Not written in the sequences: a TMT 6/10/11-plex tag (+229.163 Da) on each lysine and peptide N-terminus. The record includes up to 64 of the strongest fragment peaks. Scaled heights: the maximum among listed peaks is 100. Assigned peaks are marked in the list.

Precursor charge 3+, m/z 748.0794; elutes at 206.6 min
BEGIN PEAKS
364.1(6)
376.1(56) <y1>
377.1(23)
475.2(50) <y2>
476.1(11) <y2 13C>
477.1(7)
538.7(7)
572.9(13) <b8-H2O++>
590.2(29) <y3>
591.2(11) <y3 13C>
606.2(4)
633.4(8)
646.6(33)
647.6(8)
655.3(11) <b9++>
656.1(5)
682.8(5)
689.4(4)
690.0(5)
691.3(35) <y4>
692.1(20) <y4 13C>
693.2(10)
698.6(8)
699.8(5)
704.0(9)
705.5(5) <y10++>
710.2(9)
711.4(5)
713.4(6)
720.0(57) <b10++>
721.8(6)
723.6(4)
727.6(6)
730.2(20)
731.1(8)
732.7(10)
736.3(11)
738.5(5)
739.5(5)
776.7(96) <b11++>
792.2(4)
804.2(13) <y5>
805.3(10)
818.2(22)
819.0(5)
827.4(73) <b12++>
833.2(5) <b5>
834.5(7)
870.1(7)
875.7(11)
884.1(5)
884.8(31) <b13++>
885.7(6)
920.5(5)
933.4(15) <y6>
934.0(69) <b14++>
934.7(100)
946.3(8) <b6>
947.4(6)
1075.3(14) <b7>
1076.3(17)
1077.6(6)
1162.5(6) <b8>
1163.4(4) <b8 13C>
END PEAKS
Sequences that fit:
1) LDDLFLESFEITDVK | very high, 99%
Calculated mass: 2241.2186 Da; Share of listed intensity explained: 58%; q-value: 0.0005; Stretches of unproven order: L1-F5

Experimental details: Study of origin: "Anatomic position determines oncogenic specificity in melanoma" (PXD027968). The analysed material came from Homo sapiens. Sample details: strain: WM3918; material: melanoma cells; genotype: CRKL overexpression; extract: anti-V5 immunoprecipitation; multiplexed groups: V5-tagged CRKL bait (6 replicates) and untagged CRKL control (5 replicates). Proteolysis was carried out with trypsin. Tandem mass spectra were obtained on Orbitrap Fusion Lumos by means of CID fragmentation. Expect fragment mass errors of up to 0.5 m/z.